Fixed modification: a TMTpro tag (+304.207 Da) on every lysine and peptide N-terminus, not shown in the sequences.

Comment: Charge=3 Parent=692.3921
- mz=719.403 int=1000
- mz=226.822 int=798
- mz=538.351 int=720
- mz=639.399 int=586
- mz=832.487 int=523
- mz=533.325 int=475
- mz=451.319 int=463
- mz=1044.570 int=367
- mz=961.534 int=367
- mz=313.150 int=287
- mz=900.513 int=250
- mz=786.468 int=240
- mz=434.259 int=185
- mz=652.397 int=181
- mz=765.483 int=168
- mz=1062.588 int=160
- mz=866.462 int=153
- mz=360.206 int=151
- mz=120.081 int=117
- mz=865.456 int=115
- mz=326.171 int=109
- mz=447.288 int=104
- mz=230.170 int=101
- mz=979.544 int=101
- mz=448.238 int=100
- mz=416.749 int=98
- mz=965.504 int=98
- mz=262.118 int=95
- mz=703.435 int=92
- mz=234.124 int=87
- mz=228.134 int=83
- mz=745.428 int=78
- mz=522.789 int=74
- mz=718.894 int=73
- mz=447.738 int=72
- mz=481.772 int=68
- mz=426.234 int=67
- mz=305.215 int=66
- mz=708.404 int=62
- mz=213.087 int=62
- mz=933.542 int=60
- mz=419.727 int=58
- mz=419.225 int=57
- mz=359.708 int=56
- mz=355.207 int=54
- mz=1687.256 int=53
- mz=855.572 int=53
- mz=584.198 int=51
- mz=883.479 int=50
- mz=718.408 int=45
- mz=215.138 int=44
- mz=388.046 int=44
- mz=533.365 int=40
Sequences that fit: {"EVWLETINFTSK": "firm"}
Modified residues: only the fixed ones
Precursor mass error: -2.5 ppm
Share of listed intensity explained: 61%
Organism: Bdellovibrio bacteriovorus
Order not fixed by the main ion series: none
Peaks accounted for: 451.319 y1, 538.351 y2, 639.399 y3, 786.468 y4, 900.513 y5, 434.259 b1, 533.325 b2, 719.403 b3, 832.487 b4, 961.534 b5, 1062.588 b6, 883.479 y5-NH3, 1044.570 b6-H2O, 933.542 a5, 215.138 int TI, 228.134 int IN, 234.124 int NF-CO, 262.118 int NF, 120.081 imm F, 305.215 whole tag

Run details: organism=Bdellovibrio bacteriovorus HD100. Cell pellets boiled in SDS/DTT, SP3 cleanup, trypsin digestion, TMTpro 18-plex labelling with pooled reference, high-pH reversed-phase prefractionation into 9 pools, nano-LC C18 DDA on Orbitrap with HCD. The sample: strain: HD100 and K-12 MG1655; material: cell pellet; genotype: wild type; medium: Ca/HEPES buffer. Enzymatic digestion was performed using trypsin. Instrument of acquisition: Orbitrap Fusion Lumos.